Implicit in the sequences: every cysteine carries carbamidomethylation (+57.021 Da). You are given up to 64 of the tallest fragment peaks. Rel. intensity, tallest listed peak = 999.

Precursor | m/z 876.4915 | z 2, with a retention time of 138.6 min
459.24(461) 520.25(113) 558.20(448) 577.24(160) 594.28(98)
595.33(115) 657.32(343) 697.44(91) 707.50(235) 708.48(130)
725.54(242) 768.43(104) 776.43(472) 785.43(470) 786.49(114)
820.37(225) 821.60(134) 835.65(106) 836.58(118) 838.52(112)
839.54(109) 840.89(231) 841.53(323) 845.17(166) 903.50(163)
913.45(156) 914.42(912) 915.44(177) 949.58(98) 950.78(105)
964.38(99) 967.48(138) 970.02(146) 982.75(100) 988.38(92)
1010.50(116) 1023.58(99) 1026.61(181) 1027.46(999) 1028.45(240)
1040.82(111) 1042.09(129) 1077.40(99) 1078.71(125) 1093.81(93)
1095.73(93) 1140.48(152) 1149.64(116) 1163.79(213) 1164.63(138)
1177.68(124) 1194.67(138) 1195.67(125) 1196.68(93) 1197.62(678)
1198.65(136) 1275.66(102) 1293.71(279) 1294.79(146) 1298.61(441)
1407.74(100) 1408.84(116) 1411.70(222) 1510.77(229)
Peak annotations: 459.24 = y3, 558.20 = y4, 657.32 = y5, 785.43 = y6, 914.42 = y7, 1027.46 = y8, 1140.48 = y9, 1197.62 = y10, 1298.61 = y11, 1411.70 = y12, 1510.77 = y13, 725.54 = b7, 838.52 = b8, 967.48 = b9, 1095.73 = b10, 1194.67 = b11, 1293.71 = b12, 1407.74 = b13, 1010.50 = y8-17, 594.28 = b6-18, 595.33 = b6-17, 707.50 = b7-18, 949.58 = b9-18, 1177.68 = b11-17, 1275.66 = b12-18, 697.44 = a7 or y12-18(2+), 708.48 = b7-18 M+1, 786.49 = y6 M+1, 915.44 = y7 M+1, 1028.45 = y8 M+1, 1195.67 = b11 M+1, 1198.65 = y10 M+1, 1294.79 = b12 M+1
Match: QIVLTGILEQVVNCR[+10.0083]
Chance of being right: 99%
Lower-ranked matches: none close
Mods: a heavy SILAC label on R15
Calculated mass: 1750.9639 Da
Error: +2.6 ppm
Share of listed intensity explained: 65%
Backbone bonds with an ion: 12 of 14
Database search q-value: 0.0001
Source protein: Vacuolar protein sorting-associated protein 35 (VPS35, Q96QK1)
Residues: 240-254
Observed mass: 1750.968 Da

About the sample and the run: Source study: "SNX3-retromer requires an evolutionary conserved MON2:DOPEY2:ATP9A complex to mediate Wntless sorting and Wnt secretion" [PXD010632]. The sample material stems from Homo sapiens. Sample conditions: strain: RPE-1; material: cell lysate; extract: GFP nanotrap immunoprecipitation; silac channels: GFP (light), GFP-SNX3 (medium), GFP-SNX12 (heavy). The enzyme used for digestion was trypsin. Spectra were recorded on LTQ Orbitrap Velos using CID fragmentation. Fragment masses are of low resolution, good to about 0.5 m/z.